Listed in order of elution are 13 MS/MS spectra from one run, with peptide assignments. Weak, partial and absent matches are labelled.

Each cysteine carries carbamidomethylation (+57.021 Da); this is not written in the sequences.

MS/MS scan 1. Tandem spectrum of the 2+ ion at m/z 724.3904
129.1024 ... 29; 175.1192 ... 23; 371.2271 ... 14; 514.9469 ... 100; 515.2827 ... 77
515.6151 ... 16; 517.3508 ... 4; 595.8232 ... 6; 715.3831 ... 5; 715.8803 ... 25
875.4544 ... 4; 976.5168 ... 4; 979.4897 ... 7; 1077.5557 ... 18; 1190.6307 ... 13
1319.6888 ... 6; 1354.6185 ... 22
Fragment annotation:
  175.1192 y1
  371.2271 b3
  517.3508 y4
  595.8232 y10(2+)
  715.3831 precursor-H2O(2+)
  715.8803 precursor-NH3(2+)
  875.4544 y7
  976.5168 y8
  1077.5557 y9
  1190.6307 y10
  1319.6888 y11
Best hit: KEITTQDDIKTR
Posterior probability: 99%

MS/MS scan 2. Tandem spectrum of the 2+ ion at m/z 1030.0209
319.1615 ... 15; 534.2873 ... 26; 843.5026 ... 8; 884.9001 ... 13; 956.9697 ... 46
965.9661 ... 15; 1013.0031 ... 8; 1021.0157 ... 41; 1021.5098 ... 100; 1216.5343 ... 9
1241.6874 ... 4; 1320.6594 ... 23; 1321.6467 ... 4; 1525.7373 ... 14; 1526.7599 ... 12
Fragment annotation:
  319.1615 y3
  534.2873 y5
  843.5026 y8
  956.9697 b17(2+)
  1021.0157 precursor-H2O(2+)
  1021.5098 precursor-NH3(2+)
  1216.5343 b10
  1241.6874 y11
  1525.7373 b13
Best hit: SNQNTCINQRPLVSKGDK
Posterior probability: 90%

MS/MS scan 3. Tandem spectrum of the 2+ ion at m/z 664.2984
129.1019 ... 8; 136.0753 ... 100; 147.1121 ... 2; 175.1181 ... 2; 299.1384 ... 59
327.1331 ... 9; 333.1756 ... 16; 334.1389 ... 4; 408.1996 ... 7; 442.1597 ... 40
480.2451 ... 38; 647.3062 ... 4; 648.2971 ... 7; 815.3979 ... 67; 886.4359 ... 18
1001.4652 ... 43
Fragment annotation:
  136.0753 imm(Y)
  175.1181 y1
  299.1384 a2
  327.1331 b2
  408.1996 y7(2+)
  442.1597 b3
  815.3979 y7
  886.4359 y8
  1001.4652 y9
Best hit: YYDAPTNDVNR
Posterior probability: 90%

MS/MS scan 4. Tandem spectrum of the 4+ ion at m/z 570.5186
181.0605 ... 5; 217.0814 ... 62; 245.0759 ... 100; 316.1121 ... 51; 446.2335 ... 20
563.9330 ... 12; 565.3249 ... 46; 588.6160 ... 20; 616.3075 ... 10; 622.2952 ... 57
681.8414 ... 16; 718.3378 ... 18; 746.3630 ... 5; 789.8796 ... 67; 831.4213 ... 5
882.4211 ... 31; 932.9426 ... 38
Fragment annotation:
  217.0814 a2
  245.0759 b2
  316.1121 b3
  588.6160 y15(3+)
  622.2952 y16(3+)
  681.8414 y11(2+)
  746.3630 y12(2+)
  789.8796 y13(2+)
  882.4211 y15(2+)
  932.9426 y16(2+)
Best hit: DEAVTGQSEMLKAEENRSER
Posterior probability: 90%

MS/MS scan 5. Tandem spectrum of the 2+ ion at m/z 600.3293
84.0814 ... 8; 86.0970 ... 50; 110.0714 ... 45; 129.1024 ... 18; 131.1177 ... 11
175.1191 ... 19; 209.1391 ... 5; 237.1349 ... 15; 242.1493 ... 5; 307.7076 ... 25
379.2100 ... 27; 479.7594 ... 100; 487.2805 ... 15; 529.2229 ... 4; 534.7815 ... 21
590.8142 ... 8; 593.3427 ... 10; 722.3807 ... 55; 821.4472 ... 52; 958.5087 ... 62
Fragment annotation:
  86.0970 imm(L/I)
  110.0714 imm(H)
  175.1191 y1
  209.1391 internal HV-CO
  237.1349 internal HV
  242.1493 b2
  379.2100 b3
  479.7594 y8(2+)
  534.7815 y9-H2O(2+)
  593.3427 y5
  722.3807 y6
  821.4472 y7
  958.5087 y8
Best hit: IQHVESFLAR
Posterior probability: 99%

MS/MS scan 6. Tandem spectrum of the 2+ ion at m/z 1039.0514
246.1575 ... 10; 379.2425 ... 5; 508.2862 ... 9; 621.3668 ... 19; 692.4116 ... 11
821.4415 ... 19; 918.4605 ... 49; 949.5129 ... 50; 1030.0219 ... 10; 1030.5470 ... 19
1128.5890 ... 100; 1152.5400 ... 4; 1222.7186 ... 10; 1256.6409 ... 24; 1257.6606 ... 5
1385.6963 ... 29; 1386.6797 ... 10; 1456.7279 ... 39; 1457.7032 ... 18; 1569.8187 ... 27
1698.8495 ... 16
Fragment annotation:
  246.1575 y2
  379.2425 b3
  508.2862 b4
  621.3668 b5
  692.4116 b6
  821.4415 b7
  918.4605 y8
  949.5129 b8
  1030.5470 precursor-NH3(2+)
  1128.5890 y10
  1256.6409 y11
  1385.6963 y12
  1456.7279 y13
  1569.8187 y14
  1698.8495 y15
Best hit: KLHELAEQPISDEVLEAR
Posterior probability: 90%

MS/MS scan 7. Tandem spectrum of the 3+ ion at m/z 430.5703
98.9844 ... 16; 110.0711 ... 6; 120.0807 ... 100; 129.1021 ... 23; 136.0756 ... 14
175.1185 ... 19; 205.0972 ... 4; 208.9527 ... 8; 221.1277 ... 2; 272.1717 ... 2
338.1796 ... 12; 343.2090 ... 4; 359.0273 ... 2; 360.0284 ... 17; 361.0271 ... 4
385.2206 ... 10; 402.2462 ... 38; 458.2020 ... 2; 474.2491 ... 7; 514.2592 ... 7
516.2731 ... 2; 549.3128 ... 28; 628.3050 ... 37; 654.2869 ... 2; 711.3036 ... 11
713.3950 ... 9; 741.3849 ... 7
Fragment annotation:
  120.0807 imm(F)
  175.1185 y1
  205.0972 internal FG
  385.2206 b3
  402.2462 y4
  514.2592 b4
  549.3128 y5
  628.3050 b5
  713.3950 a6
  741.3849 b6
Best hit: RLDENIFGVAR
Posterior probability: 99%

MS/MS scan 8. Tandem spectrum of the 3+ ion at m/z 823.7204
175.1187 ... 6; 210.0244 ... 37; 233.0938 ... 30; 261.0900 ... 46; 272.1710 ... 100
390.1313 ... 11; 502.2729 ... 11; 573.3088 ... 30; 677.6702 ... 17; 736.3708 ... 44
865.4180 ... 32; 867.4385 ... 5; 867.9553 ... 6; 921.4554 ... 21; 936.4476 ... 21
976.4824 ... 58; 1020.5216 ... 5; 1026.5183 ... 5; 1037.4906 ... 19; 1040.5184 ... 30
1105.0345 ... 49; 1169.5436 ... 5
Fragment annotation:
  175.1187 y1
  233.0938 a2
  261.0900 b2
  390.1313 b3
  502.2729 y4
  573.3088 y5
  736.3708 y6
  865.4180 y7
  936.4476 y8
  976.4824 y18(2+)
  1037.4906 y9
  1040.5184 y19(2+)
  1105.0345 y20(2+)
  1169.5436 y21(2+)
Best hit: MEEQGTGIRVEAMTAEYAQQAR
Posterior probability: 99%

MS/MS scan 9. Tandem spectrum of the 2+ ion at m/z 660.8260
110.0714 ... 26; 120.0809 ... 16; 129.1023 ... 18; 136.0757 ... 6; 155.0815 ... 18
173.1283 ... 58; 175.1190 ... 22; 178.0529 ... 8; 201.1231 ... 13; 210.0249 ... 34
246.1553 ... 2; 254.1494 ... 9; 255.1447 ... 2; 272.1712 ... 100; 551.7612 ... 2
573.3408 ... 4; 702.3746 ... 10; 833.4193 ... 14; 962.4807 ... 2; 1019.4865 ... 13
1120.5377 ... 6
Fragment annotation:
  173.1283 a2
  175.1190 y1
  201.1231 b2
  246.1553 y2
  551.7612 y10-H2O(2+)
  573.3408 y5
  702.3746 y6
  833.4193 y7
  1019.4865 y9
  1120.5377 y10
Best hit: LSTGEMEDLVAR
Posterior probability: 99%

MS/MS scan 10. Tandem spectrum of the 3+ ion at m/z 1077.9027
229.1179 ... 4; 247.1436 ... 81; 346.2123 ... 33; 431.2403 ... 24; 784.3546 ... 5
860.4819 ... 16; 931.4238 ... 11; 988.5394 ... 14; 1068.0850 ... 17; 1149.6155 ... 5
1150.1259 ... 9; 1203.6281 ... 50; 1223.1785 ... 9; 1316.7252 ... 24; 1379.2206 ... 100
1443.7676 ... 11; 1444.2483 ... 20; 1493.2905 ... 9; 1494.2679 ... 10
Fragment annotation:
  229.1179 internal VE
  247.1436 b2
  346.2123 b3
  860.4819 y7
  988.5394 y8
  1068.0850 y19(2+)
  1149.6155 y20(2+)
  1150.1259 y20(2+)+i
  1203.6281 y10
  1223.1785 y21(2+)
  1316.7252 y11
  1379.2206 y24(2+)
  1443.7676 y25(2+)
  1493.2905 y26(2+)
Best hit: VFVEPSQFYPKPQPTAVISQQTLQEITR
Posterior probability: 90%

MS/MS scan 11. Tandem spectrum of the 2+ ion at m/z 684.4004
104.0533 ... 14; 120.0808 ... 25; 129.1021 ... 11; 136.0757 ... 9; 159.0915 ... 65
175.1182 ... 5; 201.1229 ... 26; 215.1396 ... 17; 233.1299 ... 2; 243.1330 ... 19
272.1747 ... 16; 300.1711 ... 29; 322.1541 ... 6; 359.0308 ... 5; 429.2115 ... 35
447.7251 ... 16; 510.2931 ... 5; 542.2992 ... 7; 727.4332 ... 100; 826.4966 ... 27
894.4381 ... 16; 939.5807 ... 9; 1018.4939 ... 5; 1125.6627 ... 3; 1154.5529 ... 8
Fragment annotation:
  129.1021 y1-H2O
  159.0915 imm(W)
  201.1229 y2-NH3
  215.1396 a2
  243.1330 b2
  272.1747 internal WL-CO
  300.1711 internal WL
  429.2115 b3
  510.2931 internal PGLLE
  542.2992 b4
  727.4332 y7
  826.4966 y8
  939.5807 y9
  1125.6627 y10
Best hit: LEWLVPGLLEAK
Posterior probability: 45%
Other possibilities: LEWLVPGLIEAK, probability 45%
Leucine and isoleucine cannot be told apart here.

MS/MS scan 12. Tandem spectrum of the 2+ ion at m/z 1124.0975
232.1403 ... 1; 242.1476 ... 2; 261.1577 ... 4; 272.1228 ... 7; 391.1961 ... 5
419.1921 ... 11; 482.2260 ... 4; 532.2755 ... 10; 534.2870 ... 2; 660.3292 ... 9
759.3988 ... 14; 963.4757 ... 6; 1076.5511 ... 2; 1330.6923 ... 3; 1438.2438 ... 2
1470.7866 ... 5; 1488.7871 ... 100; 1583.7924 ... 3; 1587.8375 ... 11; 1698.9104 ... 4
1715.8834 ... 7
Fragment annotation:
  242.1476 internal IQ
  261.1577 y3
  272.1228 b3
  391.1961 a4
  419.1921 b4
  532.2755 b5
  534.2870 y6
  660.3292 b6
  759.3988 b7
  963.4757 y10
  1076.5511 y11
  1470.7866 y15-H2O
  1488.7871 y15
  1587.8375 y16
  1698.9104 y17-NH3
  1715.8834 y17
Best hit: GVDFIQVPTTLLSQVDSSVGGK
Posterior probability: 90%

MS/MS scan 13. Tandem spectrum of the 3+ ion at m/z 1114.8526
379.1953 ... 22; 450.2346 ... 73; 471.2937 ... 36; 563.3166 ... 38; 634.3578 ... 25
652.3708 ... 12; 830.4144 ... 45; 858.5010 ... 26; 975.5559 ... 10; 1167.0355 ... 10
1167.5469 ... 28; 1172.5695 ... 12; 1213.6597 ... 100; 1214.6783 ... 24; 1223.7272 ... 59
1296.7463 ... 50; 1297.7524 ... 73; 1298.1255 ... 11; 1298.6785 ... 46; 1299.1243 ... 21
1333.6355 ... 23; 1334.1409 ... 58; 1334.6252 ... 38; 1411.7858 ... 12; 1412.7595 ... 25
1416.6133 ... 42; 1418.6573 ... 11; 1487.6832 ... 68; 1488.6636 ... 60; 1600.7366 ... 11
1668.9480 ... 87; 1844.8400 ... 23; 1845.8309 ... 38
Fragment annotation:
  830.4144 y7
  1167.0355 y20(2+)
  1172.5695 y10
  1298.1255 y22(2+)
  1333.6355 y23(2+)
  1334.1409 y23(2+)+i
  1416.6133 y12
  1487.6832 y13
  1600.7366 y14
  1844.8400 y16
  1845.8309 y16+i
Best hit: TTGCSGLAYVLEFVDELADEDQVFENHGVK
Posterior probability: 90%

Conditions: Sample source (organism): Pseudomonas putida KT2440. Cells grown in M9 glucose + casamino acids to mid-log (OD580 ~1.0); whole-cell proteome trypsin digested; label-free LC-MS/MS on Agilent 1200 nanoLC with LTQ Orbitrap XL; MaxQuant/Perseus quantification. Conditions of this sample: strain: PaW85 (KT2440 isogenic); material: whole cells; genotype: truA deletion; medium: M9 glucose + casamino acids; time: mid-log phase. Enzymatic digestion was performed using trypsin. Instrument | LTQ Orbitrap XL.